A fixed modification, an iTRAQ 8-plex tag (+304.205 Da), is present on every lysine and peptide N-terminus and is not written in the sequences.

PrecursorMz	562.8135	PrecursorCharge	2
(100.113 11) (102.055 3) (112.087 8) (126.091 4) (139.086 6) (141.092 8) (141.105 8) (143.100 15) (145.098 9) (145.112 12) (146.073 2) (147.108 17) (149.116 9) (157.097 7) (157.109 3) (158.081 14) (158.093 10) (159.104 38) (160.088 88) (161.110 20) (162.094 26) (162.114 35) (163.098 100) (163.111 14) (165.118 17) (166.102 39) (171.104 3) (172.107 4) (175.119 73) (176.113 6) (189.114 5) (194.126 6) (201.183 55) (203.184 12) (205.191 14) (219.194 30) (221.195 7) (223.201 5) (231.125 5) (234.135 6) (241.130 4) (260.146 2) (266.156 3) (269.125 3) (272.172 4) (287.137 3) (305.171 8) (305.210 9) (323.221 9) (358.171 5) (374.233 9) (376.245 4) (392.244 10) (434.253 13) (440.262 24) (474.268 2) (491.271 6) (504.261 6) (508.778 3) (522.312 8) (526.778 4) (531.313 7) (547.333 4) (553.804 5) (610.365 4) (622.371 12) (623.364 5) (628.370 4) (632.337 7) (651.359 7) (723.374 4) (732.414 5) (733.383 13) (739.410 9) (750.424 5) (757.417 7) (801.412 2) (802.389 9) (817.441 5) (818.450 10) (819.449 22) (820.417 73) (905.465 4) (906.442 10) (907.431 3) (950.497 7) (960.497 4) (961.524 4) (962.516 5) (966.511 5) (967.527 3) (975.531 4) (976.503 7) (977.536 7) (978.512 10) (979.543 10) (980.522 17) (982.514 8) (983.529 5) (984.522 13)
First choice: STGTVAER - high
Monoisotopic mass: 1123.6140 Da | Error: -1.4 ppm | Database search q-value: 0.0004 | Neutral mass: 1123.612 Da
Fragment matches:
175.119 → y1
474.268 → y4
632.337 → y6
733.383 → y7
392.244 → b1
651.359 → b4
750.424 → b5
950.497 → b7
157.109 → y1-H2O
158.093 → y1-NH3
287.137 → y2-NH3
358.171 → y3-NH3
732.414 → b5-H2O
522.312 → a3
623.364 → a4
553.804 → prec-H2O++
102.055 → Imm-E
112.087 → Imm-R-NH3
305.210 → tag ion

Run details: Sample source (organism): Acanthochromis polyacanthus. Recorded for this sample: material: whole brain; time: juvenile, 5 weeks old; extract: protein, tryptic peptides, SCX fractionated; mixed channels: control and elevated CO2 (short-term, long-term, inter-generational) for sensitive and tolerant parental phenotypes. Digested with trypsin. Run on Q Exactive HF.